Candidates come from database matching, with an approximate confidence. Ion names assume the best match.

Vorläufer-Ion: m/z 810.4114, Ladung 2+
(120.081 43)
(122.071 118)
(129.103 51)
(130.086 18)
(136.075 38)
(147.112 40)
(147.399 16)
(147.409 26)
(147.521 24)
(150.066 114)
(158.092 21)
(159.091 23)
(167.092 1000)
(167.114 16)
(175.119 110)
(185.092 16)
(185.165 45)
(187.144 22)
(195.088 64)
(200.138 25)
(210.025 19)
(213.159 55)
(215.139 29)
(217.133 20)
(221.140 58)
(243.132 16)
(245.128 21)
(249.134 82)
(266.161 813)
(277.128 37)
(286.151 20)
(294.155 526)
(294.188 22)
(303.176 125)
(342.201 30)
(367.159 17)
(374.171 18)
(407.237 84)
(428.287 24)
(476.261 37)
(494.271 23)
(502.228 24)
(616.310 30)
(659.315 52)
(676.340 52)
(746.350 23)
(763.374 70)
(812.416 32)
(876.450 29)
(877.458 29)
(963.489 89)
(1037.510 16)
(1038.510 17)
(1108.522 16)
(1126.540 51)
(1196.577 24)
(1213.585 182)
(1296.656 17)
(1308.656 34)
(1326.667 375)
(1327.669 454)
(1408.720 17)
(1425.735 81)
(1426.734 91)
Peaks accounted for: 175.12 [y(1)] | 303.18 [y(2)] | 676.34 [y(5)] | 763.37 [y(6)] | 876.45 [y(7)] | 963.49 [y(8)] | 1126.54 [y(9)] | 1213.59 [y(10)] | 1326.67 [y(11)] | 1425.74 [y(12)] | 294.16 [b(2)] | 407.24 [b(3)] | 494.27 [b(4)] | 158.09 [y(1)-NH3] | 286.15 [y(2)-NH3] | 746.35 [y(6)-NH3] | 1308.66 [y(11)-H2O] | 1408.72 [y(12)-NH3] | 476.26 [b(4)-H2O] | 167.09 [a(1)] | 266.16 [a(2)] | 185.09 [int SP] | 185.17 [int VI-CO] | 213.16 [int VI] | 217.13 [int PF-CO] | 245.13 [int PF] | 374.17 [int PFE] | 502.23 [int PFEQ] | 120.08 [imm F] | 136.08 [imm Y] | 877.46 [y(7) isotope] | 1327.67 [y(11) isotope] | 1426.73 [y(12) isotope]
Putative peptide: H[Carbamidomethyl]VISYSLSPFEQR
ID confidence: moderate, 65%
Other candidates: [Carbamidomethyl]-HVISYSLSPFEQR [very low, 25%]
The peaks do not settle the modification site.
Neutral mass: 1618.808 Da

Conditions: The sample under study is from Homo sapiens. Sample conditions: run type: fraction series; strain: 143B osteosarcoma-derived cybrid; genotype: lacking mitochondrial MT-CO1 (Cox1); extract: blue-native gel slice, in-gel tryptic digest; fraction: 31. Digested with trypsin. The instrument was Q Exactive, and the fragmentation method was HCD.